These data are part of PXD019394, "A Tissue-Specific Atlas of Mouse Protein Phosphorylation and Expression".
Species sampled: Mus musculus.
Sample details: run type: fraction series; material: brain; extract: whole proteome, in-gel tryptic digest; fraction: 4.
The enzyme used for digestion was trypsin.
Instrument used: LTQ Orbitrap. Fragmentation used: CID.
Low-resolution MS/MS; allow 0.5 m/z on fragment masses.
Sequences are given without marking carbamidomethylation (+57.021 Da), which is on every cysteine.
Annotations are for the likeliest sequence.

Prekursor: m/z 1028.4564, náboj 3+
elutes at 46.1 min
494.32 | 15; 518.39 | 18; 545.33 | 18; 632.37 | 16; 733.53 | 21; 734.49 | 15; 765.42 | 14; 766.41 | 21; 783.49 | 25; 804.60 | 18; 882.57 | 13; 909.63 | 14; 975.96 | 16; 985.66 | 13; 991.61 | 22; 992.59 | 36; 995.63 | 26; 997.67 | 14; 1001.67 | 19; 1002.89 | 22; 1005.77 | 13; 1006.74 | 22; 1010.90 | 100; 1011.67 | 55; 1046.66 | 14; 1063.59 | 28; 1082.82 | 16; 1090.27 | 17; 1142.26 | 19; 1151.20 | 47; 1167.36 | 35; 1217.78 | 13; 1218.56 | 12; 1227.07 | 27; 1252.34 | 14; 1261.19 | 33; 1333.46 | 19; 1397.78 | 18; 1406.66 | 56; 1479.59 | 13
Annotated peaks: 545.33 is y5, 632.37 is y6, 733.53 is y7, 765.42 is b7-H2O, 766.41 is b7-NH3, 783.49 is b7, 804.60 is y8, 992.59 is y10, 995.63 is b9, 1010.90 is b19²⁺, 1046.66 is b20²⁺ or y11-NH3, 1063.59 is y11, 1090.27 is b21²⁺, 1142.26 is y23-H2O²⁺, 1151.20 is y23²⁺, 1167.36 is b23-H2O²⁺, 1217.78 is b24-H2O²⁺, 1261.19 is b25-H2O²⁺, 1333.46 is b27-H2O²⁺ or b13-H2O, 1397.78 is b28-H2O²⁺, 1406.66 is b28²⁺, 1479.59 is b14
Sequence: TFSDM(+15.99)ANPDPDGSQNSLQVASTATSSGEPR
Probability: 90%
Could also be: nothing close
Formula: C124H195N37O53S
Theoretical neutral mass: 3082.3422 Da
Mass error: +1.7 ppm
Matched intensity: 64%
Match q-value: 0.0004
Protein: Membrane-associated phosphatidylinositol transfer protein 1 (Pitpnm1, O35954)
Position in protein: 632-661
Organism: Mus musculus
Precursor neutral mass: 3082.347 Da
Order taken from the database: T1-N7, P8-D9, P10-Q14, N15-V19, S26-E28, P29-R30